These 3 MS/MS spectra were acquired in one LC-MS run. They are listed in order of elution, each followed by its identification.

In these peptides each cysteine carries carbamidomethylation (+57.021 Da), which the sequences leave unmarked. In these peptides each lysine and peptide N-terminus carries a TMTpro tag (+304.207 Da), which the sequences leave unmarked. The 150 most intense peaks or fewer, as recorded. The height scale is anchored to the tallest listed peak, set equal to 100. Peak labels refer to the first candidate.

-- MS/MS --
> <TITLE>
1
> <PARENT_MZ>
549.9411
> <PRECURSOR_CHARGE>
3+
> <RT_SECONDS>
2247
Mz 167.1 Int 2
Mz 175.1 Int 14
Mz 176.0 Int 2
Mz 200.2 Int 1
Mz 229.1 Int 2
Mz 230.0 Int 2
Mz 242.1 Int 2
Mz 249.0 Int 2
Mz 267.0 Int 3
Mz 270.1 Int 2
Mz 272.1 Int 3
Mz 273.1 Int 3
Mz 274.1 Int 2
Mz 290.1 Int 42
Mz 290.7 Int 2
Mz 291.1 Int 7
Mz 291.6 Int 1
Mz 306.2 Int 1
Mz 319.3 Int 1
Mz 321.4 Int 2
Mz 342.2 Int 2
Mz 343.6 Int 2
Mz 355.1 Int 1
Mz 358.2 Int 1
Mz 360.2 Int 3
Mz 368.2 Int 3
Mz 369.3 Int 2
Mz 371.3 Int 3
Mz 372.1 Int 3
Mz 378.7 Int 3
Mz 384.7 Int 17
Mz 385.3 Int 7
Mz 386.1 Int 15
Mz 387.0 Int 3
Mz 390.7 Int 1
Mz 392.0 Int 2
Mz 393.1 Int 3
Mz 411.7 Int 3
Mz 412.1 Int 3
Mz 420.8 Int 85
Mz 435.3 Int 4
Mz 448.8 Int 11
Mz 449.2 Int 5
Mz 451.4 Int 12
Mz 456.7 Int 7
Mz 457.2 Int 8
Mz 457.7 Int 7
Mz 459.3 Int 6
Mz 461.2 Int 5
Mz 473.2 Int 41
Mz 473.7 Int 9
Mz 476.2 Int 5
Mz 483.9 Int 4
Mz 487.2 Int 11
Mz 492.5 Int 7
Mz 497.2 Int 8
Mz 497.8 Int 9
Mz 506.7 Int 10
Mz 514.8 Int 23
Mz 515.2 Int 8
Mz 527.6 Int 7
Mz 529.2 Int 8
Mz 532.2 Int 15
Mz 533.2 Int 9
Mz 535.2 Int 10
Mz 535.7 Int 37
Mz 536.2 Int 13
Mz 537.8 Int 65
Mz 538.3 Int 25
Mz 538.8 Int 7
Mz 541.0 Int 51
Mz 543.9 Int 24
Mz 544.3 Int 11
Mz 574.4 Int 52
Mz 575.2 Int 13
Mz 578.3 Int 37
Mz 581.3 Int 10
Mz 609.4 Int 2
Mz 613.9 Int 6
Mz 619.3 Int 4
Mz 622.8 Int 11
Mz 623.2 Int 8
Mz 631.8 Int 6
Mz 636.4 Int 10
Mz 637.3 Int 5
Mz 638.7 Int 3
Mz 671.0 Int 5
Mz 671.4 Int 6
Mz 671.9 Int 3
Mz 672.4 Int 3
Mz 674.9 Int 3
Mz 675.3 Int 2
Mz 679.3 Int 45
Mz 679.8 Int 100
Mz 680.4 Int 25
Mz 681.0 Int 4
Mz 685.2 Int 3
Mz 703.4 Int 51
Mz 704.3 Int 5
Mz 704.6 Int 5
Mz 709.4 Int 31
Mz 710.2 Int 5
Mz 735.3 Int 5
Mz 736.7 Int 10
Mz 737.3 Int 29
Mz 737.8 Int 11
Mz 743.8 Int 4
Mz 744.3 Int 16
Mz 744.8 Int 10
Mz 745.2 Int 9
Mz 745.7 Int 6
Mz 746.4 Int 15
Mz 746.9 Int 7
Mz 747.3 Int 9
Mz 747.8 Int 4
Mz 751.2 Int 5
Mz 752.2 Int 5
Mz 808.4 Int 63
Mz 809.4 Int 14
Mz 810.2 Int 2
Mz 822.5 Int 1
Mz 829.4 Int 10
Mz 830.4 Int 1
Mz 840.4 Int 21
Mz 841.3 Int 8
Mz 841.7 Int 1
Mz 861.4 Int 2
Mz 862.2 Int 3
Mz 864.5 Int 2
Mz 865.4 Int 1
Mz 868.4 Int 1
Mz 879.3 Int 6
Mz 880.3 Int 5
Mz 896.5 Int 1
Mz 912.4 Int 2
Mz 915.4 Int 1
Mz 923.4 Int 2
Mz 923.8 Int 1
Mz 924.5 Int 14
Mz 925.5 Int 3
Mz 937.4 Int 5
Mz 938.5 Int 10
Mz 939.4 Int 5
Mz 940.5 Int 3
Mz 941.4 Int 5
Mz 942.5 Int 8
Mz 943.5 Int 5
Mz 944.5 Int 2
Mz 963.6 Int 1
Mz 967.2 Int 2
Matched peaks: 420.8 is y7^2+ | 537.8 is b7^2+ | 808.4 is b5 | 574.4 is y5 | 703.4 is y6 | 473.2 is b6^2+ | 535.7 is y9^2+ | 578.3 is b3 | 709.4 is b4 | 737.3 is b11^2+ | 840.4 is y7 | 386.1 is y3 | 809.4 is b5 13C | 175.1 is y1 | 575.2 is y5 13C | 487.2 is y4 | 622.8 is b9-H2O^2+ | 581.3 is b8^2+ | 841.3 is y7 13C | 704.3 is y6 13C | 710.2 is b4 13C | 435.3 is a2 | 387.0 is y3 13C
Match: GTDMVHESTPNR (confidence 99%)

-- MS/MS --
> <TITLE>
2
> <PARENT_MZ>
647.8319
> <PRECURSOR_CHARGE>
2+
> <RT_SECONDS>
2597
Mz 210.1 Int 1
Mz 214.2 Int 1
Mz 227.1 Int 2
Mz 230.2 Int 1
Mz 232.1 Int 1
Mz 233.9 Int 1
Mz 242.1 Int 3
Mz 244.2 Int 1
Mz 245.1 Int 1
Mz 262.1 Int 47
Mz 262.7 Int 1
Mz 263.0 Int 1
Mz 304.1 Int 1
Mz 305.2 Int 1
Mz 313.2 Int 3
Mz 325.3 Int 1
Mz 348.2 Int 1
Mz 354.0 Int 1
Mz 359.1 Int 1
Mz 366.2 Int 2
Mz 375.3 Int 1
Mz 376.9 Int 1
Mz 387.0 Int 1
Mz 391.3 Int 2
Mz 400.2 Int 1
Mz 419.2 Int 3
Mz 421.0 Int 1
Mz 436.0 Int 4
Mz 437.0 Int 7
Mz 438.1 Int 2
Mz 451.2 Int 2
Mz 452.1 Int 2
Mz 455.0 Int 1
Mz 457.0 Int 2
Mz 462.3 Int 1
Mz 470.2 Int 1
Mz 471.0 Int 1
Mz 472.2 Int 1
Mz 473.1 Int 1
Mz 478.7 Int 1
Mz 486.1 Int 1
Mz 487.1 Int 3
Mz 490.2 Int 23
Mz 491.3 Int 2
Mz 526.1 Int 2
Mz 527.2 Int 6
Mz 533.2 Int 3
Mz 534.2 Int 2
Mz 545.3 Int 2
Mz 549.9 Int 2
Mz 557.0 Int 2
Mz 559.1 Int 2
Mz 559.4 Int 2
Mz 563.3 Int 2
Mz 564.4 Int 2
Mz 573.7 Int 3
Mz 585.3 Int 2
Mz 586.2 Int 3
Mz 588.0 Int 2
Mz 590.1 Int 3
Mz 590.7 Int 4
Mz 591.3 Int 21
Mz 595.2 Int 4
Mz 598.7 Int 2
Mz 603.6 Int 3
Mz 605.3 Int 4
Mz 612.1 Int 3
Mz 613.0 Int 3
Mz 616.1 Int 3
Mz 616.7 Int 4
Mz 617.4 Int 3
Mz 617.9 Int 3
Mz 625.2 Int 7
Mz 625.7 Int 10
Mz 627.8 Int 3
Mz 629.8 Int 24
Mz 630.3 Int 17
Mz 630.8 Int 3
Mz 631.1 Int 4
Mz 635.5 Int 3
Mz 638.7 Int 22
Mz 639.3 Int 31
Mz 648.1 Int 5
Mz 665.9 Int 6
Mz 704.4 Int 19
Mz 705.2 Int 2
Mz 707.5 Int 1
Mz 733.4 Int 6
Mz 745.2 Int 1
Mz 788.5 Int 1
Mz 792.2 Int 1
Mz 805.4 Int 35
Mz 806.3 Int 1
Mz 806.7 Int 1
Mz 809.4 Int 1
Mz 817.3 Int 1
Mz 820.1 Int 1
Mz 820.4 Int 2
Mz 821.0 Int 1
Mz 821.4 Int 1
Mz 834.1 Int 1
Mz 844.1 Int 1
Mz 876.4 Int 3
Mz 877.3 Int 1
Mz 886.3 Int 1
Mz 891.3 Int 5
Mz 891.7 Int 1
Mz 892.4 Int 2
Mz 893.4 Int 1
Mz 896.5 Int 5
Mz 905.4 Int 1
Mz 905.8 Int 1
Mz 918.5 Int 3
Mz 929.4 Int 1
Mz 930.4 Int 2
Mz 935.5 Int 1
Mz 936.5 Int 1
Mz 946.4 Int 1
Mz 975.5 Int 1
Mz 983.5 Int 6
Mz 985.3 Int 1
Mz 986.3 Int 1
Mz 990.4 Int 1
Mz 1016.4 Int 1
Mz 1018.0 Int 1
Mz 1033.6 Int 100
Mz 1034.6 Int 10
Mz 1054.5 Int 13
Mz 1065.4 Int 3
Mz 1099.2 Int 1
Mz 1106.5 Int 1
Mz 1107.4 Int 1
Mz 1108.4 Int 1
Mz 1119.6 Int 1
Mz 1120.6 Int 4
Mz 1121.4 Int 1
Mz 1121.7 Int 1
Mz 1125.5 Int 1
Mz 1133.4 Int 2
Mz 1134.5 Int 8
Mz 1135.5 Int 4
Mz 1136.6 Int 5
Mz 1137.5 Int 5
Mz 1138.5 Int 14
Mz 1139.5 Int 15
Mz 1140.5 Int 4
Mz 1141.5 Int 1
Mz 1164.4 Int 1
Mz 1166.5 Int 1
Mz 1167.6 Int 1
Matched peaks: 1033.6 is b7 | 262.1 is y2 | 805.4 is b5 | 639.3 is parent-H2O^2+ | 490.2 is y4 | 591.3 is b3 | 704.4 is y6 | 1034.6 is b7 13C | 1120.6 is b8 | 605.3 is y5 | 876.4 is y8 | 918.5 is b6 | 419.2 is b1 | 563.3 is a3 | 705.2 is y6 13C | 491.3 is y4 13C | 806.3 is b5 13C | 877.3 is y8 13C
Match: NGDVDLDSR (confidence 99%)

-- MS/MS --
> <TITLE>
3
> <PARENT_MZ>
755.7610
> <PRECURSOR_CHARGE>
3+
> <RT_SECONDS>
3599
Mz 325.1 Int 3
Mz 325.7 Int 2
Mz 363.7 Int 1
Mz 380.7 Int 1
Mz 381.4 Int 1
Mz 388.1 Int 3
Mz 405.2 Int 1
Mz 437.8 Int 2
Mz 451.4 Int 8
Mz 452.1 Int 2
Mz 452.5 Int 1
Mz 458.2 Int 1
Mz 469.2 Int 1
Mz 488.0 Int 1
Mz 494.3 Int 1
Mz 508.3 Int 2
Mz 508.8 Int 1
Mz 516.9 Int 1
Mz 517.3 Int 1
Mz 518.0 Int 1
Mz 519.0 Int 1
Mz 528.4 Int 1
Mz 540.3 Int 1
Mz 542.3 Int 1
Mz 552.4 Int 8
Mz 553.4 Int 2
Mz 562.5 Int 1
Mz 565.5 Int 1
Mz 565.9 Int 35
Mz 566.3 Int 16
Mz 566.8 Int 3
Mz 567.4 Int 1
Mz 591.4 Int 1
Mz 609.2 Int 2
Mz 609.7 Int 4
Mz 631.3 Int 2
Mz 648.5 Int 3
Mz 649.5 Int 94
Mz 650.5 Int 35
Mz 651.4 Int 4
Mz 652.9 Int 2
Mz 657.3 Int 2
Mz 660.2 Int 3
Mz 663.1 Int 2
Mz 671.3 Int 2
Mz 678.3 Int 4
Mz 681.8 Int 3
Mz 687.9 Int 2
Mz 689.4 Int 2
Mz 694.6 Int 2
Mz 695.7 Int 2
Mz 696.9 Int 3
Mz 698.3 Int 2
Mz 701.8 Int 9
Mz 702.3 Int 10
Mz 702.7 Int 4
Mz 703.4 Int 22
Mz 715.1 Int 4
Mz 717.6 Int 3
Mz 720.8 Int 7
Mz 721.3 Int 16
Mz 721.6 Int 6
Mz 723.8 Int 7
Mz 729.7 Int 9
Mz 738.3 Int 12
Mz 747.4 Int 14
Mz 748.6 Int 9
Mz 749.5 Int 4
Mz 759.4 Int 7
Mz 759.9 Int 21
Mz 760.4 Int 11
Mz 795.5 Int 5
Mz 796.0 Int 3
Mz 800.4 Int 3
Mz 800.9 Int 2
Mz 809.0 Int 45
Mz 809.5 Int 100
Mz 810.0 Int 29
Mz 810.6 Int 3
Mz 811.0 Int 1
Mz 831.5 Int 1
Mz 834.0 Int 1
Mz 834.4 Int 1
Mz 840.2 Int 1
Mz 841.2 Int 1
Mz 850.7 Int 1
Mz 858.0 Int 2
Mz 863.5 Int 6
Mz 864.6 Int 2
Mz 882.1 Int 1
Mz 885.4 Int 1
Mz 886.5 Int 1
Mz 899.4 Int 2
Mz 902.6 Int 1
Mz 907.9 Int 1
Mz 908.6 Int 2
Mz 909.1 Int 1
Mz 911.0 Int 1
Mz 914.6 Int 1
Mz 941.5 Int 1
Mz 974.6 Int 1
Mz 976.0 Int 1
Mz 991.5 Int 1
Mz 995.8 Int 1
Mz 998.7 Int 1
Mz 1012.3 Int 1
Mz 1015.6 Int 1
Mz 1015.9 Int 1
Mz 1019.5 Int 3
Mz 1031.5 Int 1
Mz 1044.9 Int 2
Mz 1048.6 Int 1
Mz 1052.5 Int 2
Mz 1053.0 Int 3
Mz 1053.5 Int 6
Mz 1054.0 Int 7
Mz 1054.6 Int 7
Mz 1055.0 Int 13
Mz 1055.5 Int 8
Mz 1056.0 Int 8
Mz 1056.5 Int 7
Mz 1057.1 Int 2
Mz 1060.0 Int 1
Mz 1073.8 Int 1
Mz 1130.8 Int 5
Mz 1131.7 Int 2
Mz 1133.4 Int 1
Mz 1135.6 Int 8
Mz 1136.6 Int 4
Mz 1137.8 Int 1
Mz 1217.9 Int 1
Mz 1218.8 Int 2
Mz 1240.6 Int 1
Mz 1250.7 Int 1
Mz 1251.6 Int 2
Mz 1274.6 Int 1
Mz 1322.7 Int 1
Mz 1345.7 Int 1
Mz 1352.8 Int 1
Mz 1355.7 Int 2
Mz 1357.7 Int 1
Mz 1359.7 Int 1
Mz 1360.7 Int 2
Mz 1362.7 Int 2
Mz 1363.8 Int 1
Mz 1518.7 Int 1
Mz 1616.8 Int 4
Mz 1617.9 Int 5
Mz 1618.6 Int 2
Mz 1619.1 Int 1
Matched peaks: 649.5 is y3 | 809.0 is b13^2+ | 565.9 is b8^2+ | 650.5 is y3 13C | 759.9 is b12^2+ | 760.4 is b4 | 702.3 is b11^2+ | 748.6 is y4 | 451.4 is y1 | 552.4 is y2 | 1135.6 is y8 | 863.5 is y5 | 1617.9 is y13-NH3 | 1130.8 is b8 | 749.5 is y4 13C | 1136.6 is y8 13C | 1616.8 is b13 | 553.4 is y2 13C | 1131.7 is b8 13C | 864.6 is y5 13C
Match: ARVEAALDSGQDVPTK (confidence 99%)

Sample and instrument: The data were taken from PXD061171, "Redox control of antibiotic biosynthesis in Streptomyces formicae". In terms of species, the sample is from Streptomyces formicae. Experimental condition: material: whole-cell biomass; medium: SFM agar; time: 5 days growth. Digestion was done with trypsin. Run on Orbitrap Eclipse, fragmented with CID. Low-resolution MS/MS; allow 0.5 m/z on fragment masses.